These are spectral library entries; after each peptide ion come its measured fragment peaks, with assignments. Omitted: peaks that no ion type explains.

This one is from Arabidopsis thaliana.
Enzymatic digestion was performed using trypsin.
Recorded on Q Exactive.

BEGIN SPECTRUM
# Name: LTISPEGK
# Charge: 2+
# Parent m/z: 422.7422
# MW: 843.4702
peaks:
• ion 70.066: 0.14 [imm(P)]
• ion 74.061: 0.02 [imm(T)]
• ion 84.045: 0.06 [imm(E-18)]
• ion 84.081: 0.09 [imm(K-17)]
• ion 86.097: 1.00 [imm(L/I)]
• ion 102.055: 0.06 [imm(E)]
• ion 129.102: 0.13 [y1-18]
• ion 130.086: 0.04 [y1-17]
• ion 147.113: 0.06 [y1]
• ion 157.097: 0.01 [internal SP-28]
• ion 173.129: 0.04 [internal IS-28]
• ion 185.092: 0.01 [internal SP]
• ion 187.144: 0.21 [a2]
• ion 197.129: 0.05 [b2-18]
• ion 201.123: 0.01 [internal IS]
• ion 204.134: 0.11 [y2]
• ion 215.139: 0.08 [b2]
• ion 227.102: 0.03 [internal PE]
• ion 314.136: 0.01 [internal SPE]
• ion 333.178: 0.01 [y3]
• ion 412.220: 0.02 [y4-18]
• ion 430.230: 0.23 [y4]
• ion 517.261: 0.14 [y5]
• ion 630.343: 0.06 [y6]
• ion 731.394: 0.03 [y7]
END SPECTRUM
Confidence: 99%

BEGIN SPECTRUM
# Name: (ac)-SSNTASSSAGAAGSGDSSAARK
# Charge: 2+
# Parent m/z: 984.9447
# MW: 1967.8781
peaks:
• ion 202.083: 0.03 [internal SN]
• ion 303.131: 0.07 [a3]
• ion 331.123: 0.09 [b3]
• ion 414.161: 1.00 [b4-18]
• ion 432.173: 0.84 [b4]
• ion 485.199: 0.87 [b5-18]
• ion 503.211: 0.26 [b5]
• ion 572.230: 0.04 [b6-18]
• ion 590.241: 0.14 [b6]
• ion 619.353: 0.61 [y6]
• ion 791.395: 0.15 [y8]
• ion 878.420: 0.14 [y9]
• ion 935.457: 0.62 [y10]
• ion 1006.489: 0.75 [y11]
• ion 1077.515: 0.26 [y12]
• ion 1134.550: 0.99 [y13]
• ion 1205.590: 0.50 [y14]
• ion 1292.621: 0.56 [y15]
• ion 1379.654: 0.52 [y16]
• ion 1466.676: 0.71 [y17]
• ion 1537.729: 0.37 [y18]
END SPECTRUM
Confidence: 99%

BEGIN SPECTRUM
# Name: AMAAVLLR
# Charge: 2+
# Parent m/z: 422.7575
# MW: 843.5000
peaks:
• ion 72.082: 0.42 [imm(V)]
• ion 86.097: 1.00 [imm(L/I)]
• ion 104.053: 0.16 [imm(M)]
• ion 112.087: 0.02 [imm(R-17)]
• ion 115.087: 0.07 [internal AA-28]
• ion 143.082: 0.03 [internal AA]
• ion 143.118: 0.05 [internal AV-28]
• ion 158.093: 0.03 [y1-17]
• ion 171.113: 0.05 [internal AV]
• ion 175.090: 0.93 [a2]
• ion 175.119: 0.40 [y1]
• ion 199.180: 0.13 [internal LL-28]
• ion 203.085: 0.44 [b2]
• ion 227.175: 0.06 [internal LL]
• ion 242.149: 0.18 [internal AAV]
• ion 271.175: 0.10 [y2-17]
• ion 274.121: 0.10 [b3]
• ion 288.202: 0.05 [y2]
• ion 355.234: 0.05 [internal AAVL]
• ion 384.261: 0.05 [y3-17]
• ion 401.285: 0.15 [y3]
• ion 500.354: 0.19 [y4]
• ion 571.393: 0.34 [y5]
• ion 642.429: 0.89 [y6]
END SPECTRUM
Confidence: 99%

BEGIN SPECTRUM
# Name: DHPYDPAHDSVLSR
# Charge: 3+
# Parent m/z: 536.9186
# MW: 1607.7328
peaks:
• ion 136.076: 0.11 [imm(Y)]
• ion 175.119: 0.13 [y1]
• ion 225.098: 0.36 [a2]
• ion 233.128: 0.20 [internal PY-28]
• ion 235.082: 0.12 [b2-18]
• ion 245.124: 0.01 [y2-17]
• ion 253.093: 1.00 [b2]
• ion 261.123: 0.02 [internal PY]
• ion 262.151: 0.01 [y2]
• ion 375.235: 0.04 [y3]
• ion 376.150: 0.33 [internal PYD]
• ion 407.213: 0.28 [y7^2]
• ion 442.732: 0.06 [y8^2]
• ion 491.260: 0.23 [y9^2]
• ion 548.772: 0.02 [y10^2]
• ion 561.335: 0.41 [y5]
• ion 628.236: 0.06 [b5]
• ion 676.360: 0.44 [y6]
• ion 678.826: 0.02 [y12^2]
• ion 813.422: 0.19 [y7]
• ion 981.510: 0.44 [y9]
• ion 1096.541: 0.04 [y10]
END SPECTRUM
Confidence: 99%